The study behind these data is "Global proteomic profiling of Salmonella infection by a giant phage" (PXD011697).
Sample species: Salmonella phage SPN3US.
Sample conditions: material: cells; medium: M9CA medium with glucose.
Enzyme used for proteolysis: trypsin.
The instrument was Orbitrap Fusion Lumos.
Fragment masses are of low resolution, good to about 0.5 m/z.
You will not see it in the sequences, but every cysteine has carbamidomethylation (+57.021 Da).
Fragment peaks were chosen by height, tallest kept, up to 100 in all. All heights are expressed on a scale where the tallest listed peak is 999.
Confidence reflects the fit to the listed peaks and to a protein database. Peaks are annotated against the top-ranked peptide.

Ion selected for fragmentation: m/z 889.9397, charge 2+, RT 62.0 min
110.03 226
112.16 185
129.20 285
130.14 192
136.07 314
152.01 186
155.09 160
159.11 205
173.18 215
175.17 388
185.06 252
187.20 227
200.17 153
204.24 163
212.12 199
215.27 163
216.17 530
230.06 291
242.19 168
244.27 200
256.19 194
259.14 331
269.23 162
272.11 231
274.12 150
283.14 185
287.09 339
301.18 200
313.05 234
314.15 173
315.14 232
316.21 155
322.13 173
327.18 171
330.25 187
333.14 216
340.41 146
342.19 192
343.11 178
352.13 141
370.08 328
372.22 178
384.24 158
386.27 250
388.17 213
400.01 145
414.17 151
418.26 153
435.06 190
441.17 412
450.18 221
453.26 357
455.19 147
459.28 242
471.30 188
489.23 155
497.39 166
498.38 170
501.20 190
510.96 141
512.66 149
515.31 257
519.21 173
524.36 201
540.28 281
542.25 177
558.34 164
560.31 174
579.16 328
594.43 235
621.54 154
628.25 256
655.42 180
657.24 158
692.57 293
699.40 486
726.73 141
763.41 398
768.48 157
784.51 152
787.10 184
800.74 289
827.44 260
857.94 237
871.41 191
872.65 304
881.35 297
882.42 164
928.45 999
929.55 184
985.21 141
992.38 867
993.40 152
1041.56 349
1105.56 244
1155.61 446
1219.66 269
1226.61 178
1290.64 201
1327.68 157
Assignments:
y8 992.38
b3 216.17
y6 763.41
y1 175.17
b4 287.09
a4 259.14
b5-H2O 370.08
y4 579.16
y5 692.57
y10 1219.66
y9 1105.56
y3 450.18
b5 388.17
b2 159.11
y11 1290.64
b10-NH3 871.41
b6-H2O 471.30
b7-H2O 542.25
b7 560.31
y2 322.13
b4-H2O 269.23
b8-NH3 657.24
b6 489.23
y8 M+1 993.40
Matches:
1. SAGATTANITQAIEQM(+15.99)R - confident
Monoisotopic mass: 1777.8629 Da
Intensity explained: 28%
Cleavages seen: 14 of 16
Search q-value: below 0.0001
Residues the ladder does not order: S1-A2, T10-Q11